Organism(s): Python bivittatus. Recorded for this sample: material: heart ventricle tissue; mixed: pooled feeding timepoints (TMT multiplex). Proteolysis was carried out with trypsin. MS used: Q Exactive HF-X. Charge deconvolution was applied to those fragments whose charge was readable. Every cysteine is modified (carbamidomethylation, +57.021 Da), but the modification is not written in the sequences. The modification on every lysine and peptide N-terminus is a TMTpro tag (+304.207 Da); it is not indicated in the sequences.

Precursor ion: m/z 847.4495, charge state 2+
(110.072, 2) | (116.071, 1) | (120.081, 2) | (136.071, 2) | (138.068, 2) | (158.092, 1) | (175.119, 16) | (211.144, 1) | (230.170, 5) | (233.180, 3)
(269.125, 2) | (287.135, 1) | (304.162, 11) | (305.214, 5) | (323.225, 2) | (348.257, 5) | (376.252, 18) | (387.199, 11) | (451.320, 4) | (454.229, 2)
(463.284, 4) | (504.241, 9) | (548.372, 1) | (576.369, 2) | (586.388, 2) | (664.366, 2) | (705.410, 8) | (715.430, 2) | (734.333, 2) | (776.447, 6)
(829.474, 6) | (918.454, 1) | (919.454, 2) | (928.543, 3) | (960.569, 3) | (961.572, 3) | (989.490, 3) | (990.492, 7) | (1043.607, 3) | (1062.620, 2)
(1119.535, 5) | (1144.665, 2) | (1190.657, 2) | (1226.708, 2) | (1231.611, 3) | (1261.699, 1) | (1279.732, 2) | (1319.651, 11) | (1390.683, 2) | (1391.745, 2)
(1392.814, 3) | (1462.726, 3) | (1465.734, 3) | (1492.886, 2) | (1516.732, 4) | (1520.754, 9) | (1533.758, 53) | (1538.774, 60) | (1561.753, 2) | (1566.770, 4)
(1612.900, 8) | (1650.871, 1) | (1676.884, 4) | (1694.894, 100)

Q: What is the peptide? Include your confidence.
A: ASLEAAITEAEER (confidence 99%)

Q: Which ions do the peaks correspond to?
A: 158.092 y1-NH3, 175.119 y1, 287.135 y2-NH3, 304.162 y2, 305.214 tag ion, 348.257 a1, 376.252 b1, 463.284 b2, 504.241 y4, 548.372 a3, 576.369 b3, 705.410 b4, 734.333 y6, 776.447 b5, 829.474 b6-H2O, 918.454 y8, 960.569 b7, 961.572 b7 isotope, 989.490 y9, 1043.607 b8-H2O, 1190.657 b9, 1231.611 y11, 1261.699 b10

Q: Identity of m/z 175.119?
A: The peak at m/z 175.119 is assigned to y1, which represents the last residue (R), charge 1+.

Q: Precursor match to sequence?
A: The m/z should be 847.4500 in theory, so the error is -0.6 ppm.

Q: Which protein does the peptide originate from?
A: Keratin, type II cytoskeletal 8 (KRT8, A0A9F2R4M1), residues 327 to 339.

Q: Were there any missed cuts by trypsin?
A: Zero.